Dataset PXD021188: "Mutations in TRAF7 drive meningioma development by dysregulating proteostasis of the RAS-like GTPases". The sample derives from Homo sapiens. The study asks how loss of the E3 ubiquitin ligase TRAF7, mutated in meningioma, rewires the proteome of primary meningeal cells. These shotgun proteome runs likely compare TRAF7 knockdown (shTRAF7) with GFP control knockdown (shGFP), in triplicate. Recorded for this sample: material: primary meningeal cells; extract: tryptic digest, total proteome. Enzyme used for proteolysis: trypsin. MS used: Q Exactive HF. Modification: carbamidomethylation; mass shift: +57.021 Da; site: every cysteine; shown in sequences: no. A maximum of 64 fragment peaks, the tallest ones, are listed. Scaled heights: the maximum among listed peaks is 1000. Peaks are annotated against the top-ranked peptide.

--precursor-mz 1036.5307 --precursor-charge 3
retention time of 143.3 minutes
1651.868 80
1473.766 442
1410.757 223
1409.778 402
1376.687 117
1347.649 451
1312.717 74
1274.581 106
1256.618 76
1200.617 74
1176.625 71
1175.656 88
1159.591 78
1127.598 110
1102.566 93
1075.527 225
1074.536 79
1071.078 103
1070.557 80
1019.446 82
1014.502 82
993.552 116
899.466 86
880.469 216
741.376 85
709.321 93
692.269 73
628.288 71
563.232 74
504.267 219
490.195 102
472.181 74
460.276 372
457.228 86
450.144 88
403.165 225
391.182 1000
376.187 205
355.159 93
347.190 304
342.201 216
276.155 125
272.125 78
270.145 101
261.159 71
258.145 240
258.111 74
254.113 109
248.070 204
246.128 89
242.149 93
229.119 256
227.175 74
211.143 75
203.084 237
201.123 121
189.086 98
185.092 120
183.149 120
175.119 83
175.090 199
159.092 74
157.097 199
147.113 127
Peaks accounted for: 147.113: y1 | 276.155: y2 | 347.190: y3 | 460.276: y4 | 880.469: y8 | 993.552: y9 | 1473.766: y13 | 1102.566: y19^2 | 203.084: b2 | 450.144: b4 | 563.232: b5 | 692.269: b6 | 1019.446: b9 | 258.145: y2-H2O | 1175.656: y11-CH4SO | 1312.717: y12-CH4SO | 1409.778: y13-CH4SO | 1651.868: y15-CH4SO | 175.090: a2 | 342.201: int LEV | 376.187: int DLF | 403.165: int CLE | 457.228: int EVLD | 490.195: int SCLE
Leading candidate: MASCLEVLDLFLNQPHM(+15.99)VLSSFVLAEK (almost certain)
Modifications: oxidation on M17
Formula: C139H223N33O41S3
Bond coverage: 13 of 26
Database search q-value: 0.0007
Residues the ladder does not order: M1-A2, S3-C4, V7-L8, L10-Q14, P15-V18, S20-V23